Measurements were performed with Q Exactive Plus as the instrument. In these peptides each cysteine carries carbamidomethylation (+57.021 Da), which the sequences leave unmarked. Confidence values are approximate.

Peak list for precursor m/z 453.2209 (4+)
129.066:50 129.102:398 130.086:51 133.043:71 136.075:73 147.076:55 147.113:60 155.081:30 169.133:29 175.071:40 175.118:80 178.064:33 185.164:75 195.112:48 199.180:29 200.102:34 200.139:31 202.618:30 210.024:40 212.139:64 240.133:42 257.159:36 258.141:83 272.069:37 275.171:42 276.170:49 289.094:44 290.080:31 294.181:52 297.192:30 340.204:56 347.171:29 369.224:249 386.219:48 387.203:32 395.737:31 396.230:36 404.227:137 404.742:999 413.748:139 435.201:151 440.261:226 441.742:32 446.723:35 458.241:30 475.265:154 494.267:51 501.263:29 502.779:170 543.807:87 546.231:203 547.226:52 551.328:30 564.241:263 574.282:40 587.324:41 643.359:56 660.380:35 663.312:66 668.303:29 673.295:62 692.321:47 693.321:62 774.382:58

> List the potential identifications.
  KFQAPAKESCVECQK (99%)

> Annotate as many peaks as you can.
* 147.113 = y1+
* 275.171 = y2+
* 435.201 = y3+
* 564.241 = y4+
* 663.312 = y5+
* 668.303 = y11++
* 276.170 = b2+
* 404.227 = b3+
* 202.618 = b3++
* 475.265 = b4+
* 643.359 = b6+
* 494.267 = b9++
* 574.282 = b10++
* 129.102 = y1-H2O+
* 130.086 = y1-NH3+
* 257.159 = y2-H2O+
* 258.141 = y2-NH3+
* 546.231 = y4-H2O+
* 387.203 = b3-NH3+
* 458.241 = b4-NH3+
* 441.742 = b8-H2O++
* 240.133 = int. APA
* 297.192 = int. PAK
* 347.171 = int. FQA
* 673.295 = int. PAKESC
* 133.043 = imm C(cam)
* 547.226 = y4-H2O+ 13C

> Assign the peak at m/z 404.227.
m/z 404.227, ion b3+, the first 3 residues (KFQ), charge 1+.

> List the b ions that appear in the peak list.
b2, b3, b4, b6, b9 and b10.

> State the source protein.
LIM domain and actin-binding protein 1 (Lima1, Q9ERG0), residues 379 to 393.

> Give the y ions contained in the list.
y1, y2, y3, y4, y5 and y11.